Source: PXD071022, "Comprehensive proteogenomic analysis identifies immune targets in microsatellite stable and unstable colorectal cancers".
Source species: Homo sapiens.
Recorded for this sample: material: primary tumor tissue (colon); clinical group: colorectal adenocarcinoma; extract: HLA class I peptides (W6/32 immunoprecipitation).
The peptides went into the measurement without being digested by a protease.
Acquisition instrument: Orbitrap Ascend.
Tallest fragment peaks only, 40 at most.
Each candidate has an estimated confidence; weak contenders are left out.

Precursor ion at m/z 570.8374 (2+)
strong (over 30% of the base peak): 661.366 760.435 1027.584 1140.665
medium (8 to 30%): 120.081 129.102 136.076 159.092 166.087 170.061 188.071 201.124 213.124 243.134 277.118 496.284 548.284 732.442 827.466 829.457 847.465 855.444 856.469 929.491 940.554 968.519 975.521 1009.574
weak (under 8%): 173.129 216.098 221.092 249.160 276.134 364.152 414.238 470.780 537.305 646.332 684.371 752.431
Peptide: ISLKFYKEL, 99%
PTMs: none | Intensity explained: 45% | Cleavages seen: 5 of 8 | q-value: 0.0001 | From protein: Actin-related protein 2/3 complex subunit 2 (ARPC2, O15144) | Protein positions: 59-67 | Measured neutral mass: 1139.660 Da
Fragment assignments:
m/z 120.081: immonium F
m/z 136.076: immonium Y
m/z 173.129: a2
m/z 201.124: b2
m/z 243.134: y2-H2O
m/z 414.238: y6²⁺
m/z 470.780: y7²⁺
m/z 496.284: b8-H2O²⁺
m/z 752.431: b6
m/z 827.466: y6
m/z 940.554: y7
m/z 1009.574: b8
m/z 1027.584: y8
m/z 1140.665: p
Probable second peptide in the scan: RYVEIVSQF, 2+, precursor 570.81. Ions: y1 166.087, b4 548.284, b5 661.366, b6 760.435, b7 847.465, b8 975.521